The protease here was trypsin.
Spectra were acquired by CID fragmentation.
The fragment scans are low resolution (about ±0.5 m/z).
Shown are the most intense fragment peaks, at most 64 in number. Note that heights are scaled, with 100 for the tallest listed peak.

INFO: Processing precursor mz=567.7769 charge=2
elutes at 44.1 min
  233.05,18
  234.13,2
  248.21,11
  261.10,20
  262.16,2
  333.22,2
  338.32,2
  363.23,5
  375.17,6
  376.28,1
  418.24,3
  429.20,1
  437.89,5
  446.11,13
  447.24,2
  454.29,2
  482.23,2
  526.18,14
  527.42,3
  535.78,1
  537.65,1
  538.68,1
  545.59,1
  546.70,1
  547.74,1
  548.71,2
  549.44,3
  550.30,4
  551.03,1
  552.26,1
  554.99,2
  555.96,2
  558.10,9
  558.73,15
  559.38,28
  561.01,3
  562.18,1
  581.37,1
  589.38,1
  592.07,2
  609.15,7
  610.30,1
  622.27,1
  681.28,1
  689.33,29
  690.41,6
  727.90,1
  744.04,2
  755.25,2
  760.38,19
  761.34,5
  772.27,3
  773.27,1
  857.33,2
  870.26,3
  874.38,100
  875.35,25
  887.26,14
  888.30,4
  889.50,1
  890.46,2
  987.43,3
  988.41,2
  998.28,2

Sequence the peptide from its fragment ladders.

The precursor is at m/z 567.7769, its charge is 2+, and its neutral mass is 1133.539 Da.

Take water plus a proton (19.018) as the start and read the y series from the C-terminus:
y2 248.21: +229.19 = possibly D + N, or K/Q + T
y3 363.23: +115.02 = D
y4 526.18: +162.95 = Y
y5 689.33: +163.15 = Y
y6 760.38: +71.05 = A
y7 874.38: +114.00 = N
y8 987.43: +113.05 = L/I
The gap from the last y ion to the whole peptide (MH+) is 147.12, which corresponds to F

We read the b series from the N-terminus, starting from a proton (1.007):
b2 261.10: +260.09 = possibly E + M, or F + L/I, or L/I + M(+15.99), or P + Y
b3 375.17: +114.07 = N
b4 446.11: +70.94 = A
b5 609.15: +163.04 = Y
b6 772.27: +163.12 = Y
b7 887.26: +114.99 = D
Between the last b ion and the whole peptide (MH+ - H2O): 229.28 = possibly D + N, or K/Q + T

These singly charged ions give only part of the sequence: FLNAYYD{229.19}. Each L may be isoleucine.

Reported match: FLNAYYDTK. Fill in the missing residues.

- TK: calculated 229.143, observed 229.19
Calculated mass 1133.539 Da; observed 1133.539 Da.

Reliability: 99%
Peak labels:
233.05,a2
248.21,y2
261.10,b2
363.23,y3
375.17,b3
376.28,b3 iso1
418.24,a4
437.89,y7^2+
446.11,b4
447.24,b4 iso1
526.18,y4
558.73,precursor-18^2+
609.15,b5
610.30,b5 iso1
689.33,y5
690.41,y5 iso1
755.25,b6-17
760.38,y6
761.34,y6 iso1
772.27,b6
773.27,b6 iso1
870.26,b7-17
874.38,y7
875.35,y7 iso1
887.26,b7
888.30,b7 iso1
987.43,y8